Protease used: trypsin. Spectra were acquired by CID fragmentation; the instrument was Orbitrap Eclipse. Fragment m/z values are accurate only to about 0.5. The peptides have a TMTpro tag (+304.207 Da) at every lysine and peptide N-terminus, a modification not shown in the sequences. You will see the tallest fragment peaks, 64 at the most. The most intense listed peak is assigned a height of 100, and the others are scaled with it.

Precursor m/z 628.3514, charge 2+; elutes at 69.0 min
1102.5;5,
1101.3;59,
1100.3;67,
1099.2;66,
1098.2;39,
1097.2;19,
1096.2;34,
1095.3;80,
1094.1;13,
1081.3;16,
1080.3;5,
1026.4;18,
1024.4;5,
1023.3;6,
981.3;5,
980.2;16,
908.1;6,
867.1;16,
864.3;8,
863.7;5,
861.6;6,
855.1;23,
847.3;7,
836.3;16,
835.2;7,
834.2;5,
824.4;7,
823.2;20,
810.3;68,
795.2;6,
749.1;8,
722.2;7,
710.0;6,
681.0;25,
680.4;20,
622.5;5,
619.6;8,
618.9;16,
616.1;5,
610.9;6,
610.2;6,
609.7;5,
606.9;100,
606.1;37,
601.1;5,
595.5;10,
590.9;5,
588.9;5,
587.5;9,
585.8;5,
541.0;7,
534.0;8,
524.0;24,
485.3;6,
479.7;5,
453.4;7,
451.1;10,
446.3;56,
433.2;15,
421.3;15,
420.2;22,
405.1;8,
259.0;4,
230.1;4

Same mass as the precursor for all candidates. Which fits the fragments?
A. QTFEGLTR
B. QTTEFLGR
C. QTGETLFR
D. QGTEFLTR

Final answer: A, QTFEGLTR.

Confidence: 99%
Peak assignments:
y4 446.3
y6 722.2
y7 823.2
b1 433.2
b2 534.0
b3 681.0
b4 810.3
b5 867.1
b6 980.2
b7 1081.3
y2-NH3 259.0
a1 405.1
b6 isotope 981.3